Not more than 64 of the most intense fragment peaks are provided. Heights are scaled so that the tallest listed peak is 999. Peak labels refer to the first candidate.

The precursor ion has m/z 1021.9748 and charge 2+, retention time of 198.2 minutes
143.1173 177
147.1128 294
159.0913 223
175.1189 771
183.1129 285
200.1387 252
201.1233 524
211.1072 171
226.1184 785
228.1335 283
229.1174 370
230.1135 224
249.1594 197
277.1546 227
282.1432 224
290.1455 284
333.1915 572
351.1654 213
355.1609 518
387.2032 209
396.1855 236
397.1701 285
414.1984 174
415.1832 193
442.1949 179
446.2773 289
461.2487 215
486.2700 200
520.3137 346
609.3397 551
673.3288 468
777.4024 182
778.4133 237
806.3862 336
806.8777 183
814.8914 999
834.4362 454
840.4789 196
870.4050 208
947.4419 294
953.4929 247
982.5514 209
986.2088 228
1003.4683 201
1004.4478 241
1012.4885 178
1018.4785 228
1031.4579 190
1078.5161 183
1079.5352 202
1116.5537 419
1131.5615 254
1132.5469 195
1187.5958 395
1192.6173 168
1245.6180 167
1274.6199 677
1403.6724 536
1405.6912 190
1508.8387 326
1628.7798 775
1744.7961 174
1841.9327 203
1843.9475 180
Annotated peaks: 147.11 y(1)+ +K, 333.19 y(2)+ +W, 446.28 y(3)+ +L, 609.34 y(4)+ +Y, 953.49 y(7)+ +NMV, 1116.55 y(8)+ +Y, 1187.60 y(9)+ +A, 1274.62 y(10)+ +S, 1403.67 y(11)+ +E, 1628.78 y(13)+ +PQ, 814.89 y(13)++, 229.12 b(2)+ +Q(deam)V, 415.18 b(4)+ +AD, 806.39 y(13)-NH3++, 211.11 b(2)-H2O+, 282.14 b(3)-H2O+, 397.17 b(4)-H2O+, 201.12 a(2)+, 226.12 int PQ, 249.16 int YL-CO, 277.15 int YL, 355.16 int PQE, 442.19 int PQES, 159.09 imm W
Putative peptide: Q(deam)VADPQESAYNMVYLWK
Confidence in the match: 95%
Modifications: deamidation on Q1; Elemental formula: C93H135N21O29S; Theoretical neutral mass: 2041.9455 Da; Intensity explained: 50%; Cleavages seen: 11 of 16; Order not fixed by the main ion series: Q1-V2, A3-D4, P5-Q6, N11-V13

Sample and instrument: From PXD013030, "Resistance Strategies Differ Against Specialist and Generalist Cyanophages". Conditions of this sample: organism: Synechococcus; treatment: cyanophage infection. Protein digestion was performed with trypsin. Instrument used: Q Exactive. Fragmentation used: HCD.